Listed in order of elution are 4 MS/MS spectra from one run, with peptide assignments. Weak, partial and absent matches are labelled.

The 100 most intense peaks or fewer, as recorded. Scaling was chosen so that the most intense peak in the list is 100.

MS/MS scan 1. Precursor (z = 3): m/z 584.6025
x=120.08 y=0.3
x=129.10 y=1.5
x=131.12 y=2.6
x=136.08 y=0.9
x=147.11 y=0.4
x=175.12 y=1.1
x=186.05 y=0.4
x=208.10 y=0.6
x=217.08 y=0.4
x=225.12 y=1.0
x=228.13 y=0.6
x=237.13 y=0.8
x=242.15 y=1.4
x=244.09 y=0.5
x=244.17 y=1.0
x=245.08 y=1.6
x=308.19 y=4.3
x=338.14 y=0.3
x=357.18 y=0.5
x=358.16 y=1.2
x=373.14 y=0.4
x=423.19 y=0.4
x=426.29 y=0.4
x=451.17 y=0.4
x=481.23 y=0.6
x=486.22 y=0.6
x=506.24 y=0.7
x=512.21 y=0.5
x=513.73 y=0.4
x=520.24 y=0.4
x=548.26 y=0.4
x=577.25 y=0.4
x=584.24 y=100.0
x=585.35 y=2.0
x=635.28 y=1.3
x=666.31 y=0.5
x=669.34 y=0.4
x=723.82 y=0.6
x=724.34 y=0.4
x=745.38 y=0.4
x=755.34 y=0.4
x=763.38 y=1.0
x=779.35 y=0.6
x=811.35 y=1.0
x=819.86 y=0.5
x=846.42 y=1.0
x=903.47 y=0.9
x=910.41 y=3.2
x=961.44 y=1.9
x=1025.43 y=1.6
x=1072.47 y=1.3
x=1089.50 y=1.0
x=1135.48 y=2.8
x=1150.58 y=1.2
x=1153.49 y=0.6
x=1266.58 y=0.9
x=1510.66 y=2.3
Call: LQDEIQN[Deamidated]M[Oxidation]KEEMAR
Est. probability: 0.95
PTMs: deamidation on N7 and oxidation on M8
Elemental formula: C70H118N20O28S2
From protein: Vimentin (VIM, P08670)
Position in protein: 365-378
Order not shown by the fragments: E11-A13
Annotated peaks:
175.12  y1
225.12  b2-NH3
242.15  b2
357.18  b3
358.16  internal DEI
373.14  internal QDE
486.22  b4
506.24  y4
577.25  y9(2+)
635.28  y5
763.38  y6
819.86  y13(2+)
846.42  y7-CH4SO
910.41  y7
961.44  y8-CH4SO
1025.43  y8
1089.50  y9-CH4SO
1135.48  y9-H2O
1153.49  y9
1266.58  y10
1510.66  y12

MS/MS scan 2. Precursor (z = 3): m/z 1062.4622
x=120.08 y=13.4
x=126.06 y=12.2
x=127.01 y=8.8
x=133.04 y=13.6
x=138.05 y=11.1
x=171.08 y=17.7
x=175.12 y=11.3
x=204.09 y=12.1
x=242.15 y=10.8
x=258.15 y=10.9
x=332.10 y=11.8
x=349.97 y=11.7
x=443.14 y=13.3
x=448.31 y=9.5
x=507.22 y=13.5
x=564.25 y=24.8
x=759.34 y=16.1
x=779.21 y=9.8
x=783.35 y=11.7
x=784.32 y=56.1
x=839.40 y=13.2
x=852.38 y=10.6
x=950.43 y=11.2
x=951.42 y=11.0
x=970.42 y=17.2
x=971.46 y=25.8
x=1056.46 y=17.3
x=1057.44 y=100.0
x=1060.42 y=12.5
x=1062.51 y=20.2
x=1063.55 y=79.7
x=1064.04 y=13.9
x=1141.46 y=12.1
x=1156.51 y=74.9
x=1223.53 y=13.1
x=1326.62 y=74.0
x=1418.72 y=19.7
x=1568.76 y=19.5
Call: DSC[Carbamidomethyl]QGDSGGPVVC[Carbamidomethyl]NGQLQGIVSWGYGC[Carbamidomethyl]AQ[Deamidated]K
Est. probability: 0.60
Annotated peaks:
133.04  immonium C(cam)
242.15  internal QL
258.15  y2-H2O
332.10  internal C[Carbamidomethyl]NG
507.22  y4
564.25  y5
784.32  y7
839.40  y15-H2O(2+)
970.42  y8
1056.46  p-H2O(3+)
1057.44  y9
1060.42  b11
1141.46  b12-H2O
1156.51  y10
1326.62  y12

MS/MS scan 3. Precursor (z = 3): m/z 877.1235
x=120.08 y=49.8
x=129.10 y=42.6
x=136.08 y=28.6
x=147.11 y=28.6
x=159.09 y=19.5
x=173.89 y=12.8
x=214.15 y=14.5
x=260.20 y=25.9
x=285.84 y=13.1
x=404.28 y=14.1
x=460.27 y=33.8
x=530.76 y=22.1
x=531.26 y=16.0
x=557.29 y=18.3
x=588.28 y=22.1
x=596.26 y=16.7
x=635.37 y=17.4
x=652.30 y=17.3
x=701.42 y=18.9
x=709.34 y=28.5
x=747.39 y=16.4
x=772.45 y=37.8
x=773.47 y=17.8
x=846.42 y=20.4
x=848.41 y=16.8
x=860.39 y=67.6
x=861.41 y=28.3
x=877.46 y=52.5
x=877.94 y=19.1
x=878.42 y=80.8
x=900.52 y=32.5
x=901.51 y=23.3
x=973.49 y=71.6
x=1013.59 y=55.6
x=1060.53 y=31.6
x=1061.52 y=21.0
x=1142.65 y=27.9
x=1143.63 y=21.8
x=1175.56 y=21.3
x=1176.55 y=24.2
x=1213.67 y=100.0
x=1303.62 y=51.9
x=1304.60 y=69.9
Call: KLE[Methyl]GDSTDLSDQIAELQAQIAELK
Est. probability: 0.45
Not ruled out: KLEGD[Methyl]STDLSDQIAELQAQIAELK 0.30; K[Methyl]LEGDSTDLSDQIAELQAQIAELK 0.05; KLEGDSTD[Methyl]LSDQIAELQAQIAELK 0.05
These differ only in where the modification sits.
From protein: Myosin-9 (MYH9, P35579)
Position in protein: 1052-1075
Annotated peaks under the best match:
129.10  y1-H2O
147.11  y1
260.20  y2
460.27  y4
530.76  b10(2+)
557.29  b5
588.28  b11(2+)
652.30  b12(2+)
701.42  y6
772.45  y7
860.39  b8
900.52  y8
973.49  b9
1013.59  y9
1060.53  b10
1142.65  y10
1175.56  b11
1213.67  y11
1303.62  b12

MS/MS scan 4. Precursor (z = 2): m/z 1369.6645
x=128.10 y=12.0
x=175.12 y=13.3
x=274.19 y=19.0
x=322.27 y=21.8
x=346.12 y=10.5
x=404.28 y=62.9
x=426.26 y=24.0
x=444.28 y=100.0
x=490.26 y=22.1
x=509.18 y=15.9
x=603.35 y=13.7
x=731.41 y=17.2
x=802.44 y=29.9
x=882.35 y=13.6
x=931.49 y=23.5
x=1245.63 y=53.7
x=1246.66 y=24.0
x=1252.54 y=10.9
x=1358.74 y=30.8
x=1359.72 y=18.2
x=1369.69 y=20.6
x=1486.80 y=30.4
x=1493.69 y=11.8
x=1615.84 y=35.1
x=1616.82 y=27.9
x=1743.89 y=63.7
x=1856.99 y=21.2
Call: YC[Carbamidomethyl]GQLQ[Deamidated]MIQEQISNLEAQITDVR
Est. probability: 0.90
PTMs: carbamidomethylation on C2 and deamidation on Q6
Elemental formula: C115H188N32O41S2
From protein: Keratin, type I cytoskeletal 9 (KRT9, P35527)
Position in protein: 405-427
Order not shown by the fragments: Y1-Q4, L5-M7, S13-L15, T20-D21
Annotated peaks:
175.12  y1
274.19  y2
490.26  y4
509.18  b4
603.35  y5
731.41  y6
802.44  y7
882.35  b7
931.49  y8
1245.63  y11
1252.54  b10
1358.74  y12
1486.80  y13
1493.69  b12
1615.84  y14
1743.89  y15
1856.99  y16

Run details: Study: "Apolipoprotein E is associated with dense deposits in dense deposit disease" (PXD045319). Species: Homo sapiens. Recorded for this sample: material: laser-microdissected glomeruli (FFPE kidney biopsy). Protein digestion was performed with trypsin.